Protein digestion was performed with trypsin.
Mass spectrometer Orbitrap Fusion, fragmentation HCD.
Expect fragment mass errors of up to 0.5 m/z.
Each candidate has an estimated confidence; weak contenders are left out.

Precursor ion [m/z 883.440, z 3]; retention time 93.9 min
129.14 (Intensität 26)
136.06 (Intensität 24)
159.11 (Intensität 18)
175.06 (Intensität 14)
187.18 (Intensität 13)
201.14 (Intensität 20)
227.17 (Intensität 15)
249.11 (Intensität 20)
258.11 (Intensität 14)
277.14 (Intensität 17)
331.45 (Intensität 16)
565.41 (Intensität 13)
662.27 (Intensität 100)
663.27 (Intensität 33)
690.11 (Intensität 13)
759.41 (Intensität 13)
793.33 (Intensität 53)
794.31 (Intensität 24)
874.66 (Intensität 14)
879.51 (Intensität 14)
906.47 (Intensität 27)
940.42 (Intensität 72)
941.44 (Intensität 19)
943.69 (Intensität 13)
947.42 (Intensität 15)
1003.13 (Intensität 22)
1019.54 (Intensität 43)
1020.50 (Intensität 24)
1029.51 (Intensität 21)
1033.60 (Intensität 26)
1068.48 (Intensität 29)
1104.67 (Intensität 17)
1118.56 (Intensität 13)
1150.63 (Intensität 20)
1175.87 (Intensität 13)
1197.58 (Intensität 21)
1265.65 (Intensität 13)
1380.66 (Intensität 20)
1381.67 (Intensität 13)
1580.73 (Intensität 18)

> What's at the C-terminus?
Residue: arginine (R).

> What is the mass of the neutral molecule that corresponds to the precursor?
2647.298 Da [(m/z − 1.00728) × 3].

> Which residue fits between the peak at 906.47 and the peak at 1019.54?
The gap amounts to 113.07; the matching residue is leucine or isoleucine (L/I) at residue mass 113.08.

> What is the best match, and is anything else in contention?
LYVQRVFIMDDAEQFMPNYLR 99%

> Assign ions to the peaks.
136.06 [immonium Y]; 175.06 [y1]; 249.11 [a2]; 277.14 [b2]; 565.41 [y4]; 662.27 [y5]; 663.27 [y5 iso1]; 759.41 [b6]; 793.33 [y6]; 794.31 [y6 iso1]; 906.47 [b7]; 940.42 [y7]; 941.44 [y7 iso1]; 1019.54 [b8]; 1020.50 [b8 iso1]; 1033.60 [b17-H2O++]; 1068.48 [y8]; 1150.63 [b9]; 1197.58 [y9]; 1265.65 [b10]; 1380.66 [b11]; 1381.67 [b11 iso1]; 1580.73 [b13]

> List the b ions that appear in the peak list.
b2, b6, b7, b8, b9, b10, b11 and b13.